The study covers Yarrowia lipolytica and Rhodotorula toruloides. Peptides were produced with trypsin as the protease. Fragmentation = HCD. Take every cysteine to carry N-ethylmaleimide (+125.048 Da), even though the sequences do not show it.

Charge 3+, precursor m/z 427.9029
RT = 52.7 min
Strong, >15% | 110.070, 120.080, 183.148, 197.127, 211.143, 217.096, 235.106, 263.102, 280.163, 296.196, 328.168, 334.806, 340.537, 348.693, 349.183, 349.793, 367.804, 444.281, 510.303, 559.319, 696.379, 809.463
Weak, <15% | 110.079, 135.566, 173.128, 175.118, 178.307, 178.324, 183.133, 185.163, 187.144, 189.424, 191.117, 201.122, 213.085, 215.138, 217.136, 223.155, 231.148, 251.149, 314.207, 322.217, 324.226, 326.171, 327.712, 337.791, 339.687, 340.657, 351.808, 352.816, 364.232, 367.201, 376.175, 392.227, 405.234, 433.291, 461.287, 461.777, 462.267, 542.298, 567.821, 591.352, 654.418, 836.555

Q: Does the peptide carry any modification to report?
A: No modifications to list.

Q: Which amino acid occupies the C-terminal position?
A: Arginine (R)

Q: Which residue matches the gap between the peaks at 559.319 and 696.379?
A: It works out to 137.060, which fits histidine (H) (residue mass 137.059).

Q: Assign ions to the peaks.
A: 559.32 y5, 120.08 immonium F, 340.54 y9+++, 510.30 y9++, 183.15 int. PI-CO, 696.38 y6, 211.14 int. PI, 280.16 y5++, 809.46 y7, 235.11 a2, 348.69 y6++, 263.10 b2, 110.07 immonium H, 349.18 y3, 461.29 int. PIIH, 461.78 y8++, 405.23 y7++, 251.15 int. IH, 462.27 y4, 201.12 int. IS, 324.23 int. PII, 173.13 int. IS-CO, 223.16 int. IH-CO, 567.82 y10++, 364.23 int. IIH, 326.17 int. DPI, 542.30 y5-NH3, 339.69 y6-H2O++, 175.12 y1, 213.09 int. DP

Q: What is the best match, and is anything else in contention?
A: FDPIIHPISSR (prob. 99%)